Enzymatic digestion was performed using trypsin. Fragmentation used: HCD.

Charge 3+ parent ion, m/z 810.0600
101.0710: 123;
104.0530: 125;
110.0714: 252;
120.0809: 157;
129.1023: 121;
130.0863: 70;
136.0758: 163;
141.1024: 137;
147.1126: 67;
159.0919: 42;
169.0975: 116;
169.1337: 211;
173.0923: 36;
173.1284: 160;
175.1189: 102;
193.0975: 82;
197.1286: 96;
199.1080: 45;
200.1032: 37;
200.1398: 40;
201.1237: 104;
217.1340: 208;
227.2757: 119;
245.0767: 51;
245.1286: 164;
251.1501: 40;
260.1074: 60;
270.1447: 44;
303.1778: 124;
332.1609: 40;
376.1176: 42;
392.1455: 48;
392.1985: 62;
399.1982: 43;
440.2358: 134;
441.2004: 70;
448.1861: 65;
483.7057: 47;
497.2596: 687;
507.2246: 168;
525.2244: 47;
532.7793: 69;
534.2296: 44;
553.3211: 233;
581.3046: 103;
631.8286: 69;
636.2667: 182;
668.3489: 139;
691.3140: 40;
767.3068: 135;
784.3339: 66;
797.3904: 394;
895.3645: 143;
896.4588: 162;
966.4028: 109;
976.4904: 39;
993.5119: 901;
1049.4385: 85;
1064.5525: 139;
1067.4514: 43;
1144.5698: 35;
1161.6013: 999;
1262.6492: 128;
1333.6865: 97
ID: LSPFFDEMQATPAPVEDIHGAR
How sure: very high
Alternatives: none
Modifications: none; Formula: C108H162N28O34S; Share of listed intensity explained: 84%; Bonds covered: 13 of 21; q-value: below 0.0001; Order not shown by the fragments: L1-S2, P3-Q9, G20-A21
Fragment assignments: 101.0710 (imm(Q)), 104.0530 (imm(M)), 110.0714 (imm(H)), 120.0809 (imm(F)), 141.1024 (internal-PA-CO), 169.0975 (internal-PA), 169.1337 (internal-PV-CO), 173.0923 (internal-AT), 173.1284 (a2), 175.1189 (y1), 197.1286 (internal-PV), 199.1080 (internal-TP), 200.1032 (internal-QA), 201.1237 (b2), 217.1340 (internal-PF-CO), 245.0767 (internal-DE), 245.1286 (internal-PF), 251.1501 (internal-IH), 260.1074 (internal-MQ), 270.1447 (internal-ATP), 303.1778 (y3), 332.1609 (internal-SPF), 376.1176 (internal-DEM), 392.1455 (internal-FDE), 392.1985 (internal-PFF), 399.1982 (y7 2+), 440.2358 (y4), 441.2004 (internal-PVED), 497.2596 (y9 2+), 507.2246 (internal-PFFD), 532.7793 (y10 2+), 553.3211 (y5), 581.3046 (y11 2+), 631.8286 (y12 2+), 636.2667 (internal-PFFDE), 668.3489 (y6), 767.3068 (internal-PFFDEM), 797.3904 (y7), 896.4588 (y8), 976.4904 (y9-NH3), 993.5119 (y9), 1064.5525 (y10), 1144.5698 (y11-NH3), 1161.6013 (y11), 1262.6492 (y12), 1333.6865 (y13)